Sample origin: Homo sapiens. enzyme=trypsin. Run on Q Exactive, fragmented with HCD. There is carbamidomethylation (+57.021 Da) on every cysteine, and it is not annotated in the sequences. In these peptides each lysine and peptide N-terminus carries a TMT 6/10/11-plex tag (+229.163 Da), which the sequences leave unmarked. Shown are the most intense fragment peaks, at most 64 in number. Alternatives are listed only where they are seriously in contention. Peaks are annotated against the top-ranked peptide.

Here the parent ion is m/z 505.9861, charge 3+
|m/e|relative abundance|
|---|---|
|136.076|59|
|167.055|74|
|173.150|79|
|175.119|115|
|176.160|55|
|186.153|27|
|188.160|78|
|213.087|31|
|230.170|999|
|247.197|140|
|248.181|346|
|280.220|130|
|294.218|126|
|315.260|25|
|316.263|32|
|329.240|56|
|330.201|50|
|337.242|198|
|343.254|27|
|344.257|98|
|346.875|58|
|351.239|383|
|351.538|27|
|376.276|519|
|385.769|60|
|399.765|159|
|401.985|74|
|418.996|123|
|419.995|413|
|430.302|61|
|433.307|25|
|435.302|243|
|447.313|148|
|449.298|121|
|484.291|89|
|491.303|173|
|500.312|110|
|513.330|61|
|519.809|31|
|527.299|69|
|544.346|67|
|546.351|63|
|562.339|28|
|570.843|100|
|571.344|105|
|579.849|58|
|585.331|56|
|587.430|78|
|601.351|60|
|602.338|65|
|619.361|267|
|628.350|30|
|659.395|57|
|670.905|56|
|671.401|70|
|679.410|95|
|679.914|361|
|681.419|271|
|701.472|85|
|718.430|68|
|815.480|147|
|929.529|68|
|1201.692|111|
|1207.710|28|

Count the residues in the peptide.
Its length is 7 residues.

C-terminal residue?
Lysine (K)

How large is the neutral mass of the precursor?
Mass (neutral) 1514.936 Da, computed as (m/z − 1.00728) × 3.

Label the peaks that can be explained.
cleaved tag at 230.170; b1^2+ at 294.218; b2^2+ at 351.239; y1 at 376.276; b3^2+ at 399.765; b4^2+ at 449.298; y2 at 491.303; prec-NH3^3+ at 500.312; b5^2+ at 513.330; b6^2+ at 570.843; b6^2+ iso1 at 571.344; b1 at 587.430; y3-H2O at 601.351; y3-NH3 at 602.338; y3 at 619.361; b2 at 701.472; y4 at 718.430; y5 at 815.480; y6 at 929.529

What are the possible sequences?
KNPVQDK - 0.99